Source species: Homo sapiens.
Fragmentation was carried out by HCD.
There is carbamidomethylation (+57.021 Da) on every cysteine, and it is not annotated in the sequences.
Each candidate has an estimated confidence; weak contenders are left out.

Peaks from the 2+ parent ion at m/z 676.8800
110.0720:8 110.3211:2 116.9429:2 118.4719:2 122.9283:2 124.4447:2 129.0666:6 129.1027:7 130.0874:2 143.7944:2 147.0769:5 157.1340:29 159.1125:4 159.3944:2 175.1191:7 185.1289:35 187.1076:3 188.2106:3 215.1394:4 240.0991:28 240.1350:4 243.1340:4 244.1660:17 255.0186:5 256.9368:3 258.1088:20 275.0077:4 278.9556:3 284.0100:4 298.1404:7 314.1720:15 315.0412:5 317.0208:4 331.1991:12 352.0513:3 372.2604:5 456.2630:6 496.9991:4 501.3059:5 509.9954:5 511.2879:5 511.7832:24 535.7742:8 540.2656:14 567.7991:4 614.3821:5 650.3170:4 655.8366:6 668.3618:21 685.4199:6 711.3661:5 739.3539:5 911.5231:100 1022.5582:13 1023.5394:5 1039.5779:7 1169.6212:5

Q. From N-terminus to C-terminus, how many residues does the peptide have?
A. Residue count: 12.

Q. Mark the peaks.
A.
* 244.1660 = y(2) +PK
* 372.2604 = y(3) +K
* 501.3059 = y(4) +E
* 614.3821 = y(5) +I
* 685.4199 = y(6) +A
* 911.5231 = y(8) +PE
* 456.2630 = y(8)^2
* 1039.5779 = y(9) +Q
* 185.1289 = b(2) +AL
* 314.1720 = b(3) +Q(deam)
* 739.3539 = b(7)
* 129.1027 = y(1)-18
* 130.0874 = y(1)-17
* 1022.5582 = y(9)-17
* 511.2879 = y(9)-18^2
* 511.7832 = y(9)-17^2
* 650.3170 = b(6)-18
* 157.1340 = a(2)
* 711.3661 = a(7)
* 668.3618 = prec-17^2
* 215.1394 = LQ(deam)-28 internal
* 243.1340 = LQ(deam) internal
* 258.1088 = Q(deam)Q internal
* 298.1404 = PEA internal
* 540.2656 = PEAIE internal

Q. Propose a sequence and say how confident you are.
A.
* ALQ(deam)QPEAIEKPK | near certain, 99%

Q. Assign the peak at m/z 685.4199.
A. m/z 685.4199 represents y(6), namely the last 6 residues (AIEKPK), charge 1+.

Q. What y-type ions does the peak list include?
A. y2, y3, y4, y5, y6, y8 and y9.